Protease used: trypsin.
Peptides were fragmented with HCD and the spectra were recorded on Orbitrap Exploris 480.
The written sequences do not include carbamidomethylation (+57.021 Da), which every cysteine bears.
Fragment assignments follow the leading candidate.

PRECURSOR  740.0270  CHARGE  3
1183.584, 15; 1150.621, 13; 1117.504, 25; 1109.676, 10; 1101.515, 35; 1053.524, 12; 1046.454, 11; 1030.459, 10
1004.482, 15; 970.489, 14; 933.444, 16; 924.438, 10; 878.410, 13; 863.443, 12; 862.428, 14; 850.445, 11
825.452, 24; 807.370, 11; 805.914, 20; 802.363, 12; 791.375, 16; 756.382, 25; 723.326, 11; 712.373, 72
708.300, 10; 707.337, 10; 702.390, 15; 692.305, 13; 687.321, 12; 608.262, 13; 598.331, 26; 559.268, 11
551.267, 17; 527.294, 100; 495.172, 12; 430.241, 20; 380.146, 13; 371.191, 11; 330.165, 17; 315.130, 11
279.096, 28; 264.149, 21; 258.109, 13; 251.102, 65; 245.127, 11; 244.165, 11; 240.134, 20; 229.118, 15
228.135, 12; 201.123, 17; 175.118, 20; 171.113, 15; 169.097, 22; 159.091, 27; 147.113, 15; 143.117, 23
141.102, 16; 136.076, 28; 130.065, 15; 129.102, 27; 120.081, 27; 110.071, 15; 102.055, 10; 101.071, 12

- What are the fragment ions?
    175.118 y1 +R
  430.241 y4 +PGT
  527.294 y5 +P
  264.149 y5(2+)
  598.331 y6 +A
  712.373 y7 +N
  825.452 y8 +L
  1183.584 y11 +DGW
  756.382 y14(2+) +AEK
  805.914 y15(2+) +V
  970.489 y18(2+) +TN(+0.98)L
  279.096 b2 +DY
  380.146 b3 +T
  495.172 b4 +N(+0.98)
  608.262 b5 +L
  707.337 b6 +V
  802.363 b14-NH3(2+)
  251.102 a2
  141.102 int(AP-CO)
  143.117 int(VA-CO)
  169.097 int(AP)
  171.113 int(VA)
  201.123 int(N(+0.98)L-CO)
  228.135 int(LN)
  229.118 int(N(+0.98)L)
  330.165 int(TN(+0.98)L)
  102.055 immonium E
  136.076 immonium Y
  159.091 immonium W

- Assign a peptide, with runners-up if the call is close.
  1. DYTN(+0.98)LVAEKDGWLNAPPGTR: 0.98

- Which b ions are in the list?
  b2, b3, b4, b5 and b6.

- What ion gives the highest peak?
  The m/z 527.294 peak is y5, meaning the last 5 residues (PPGTR), charge 1+.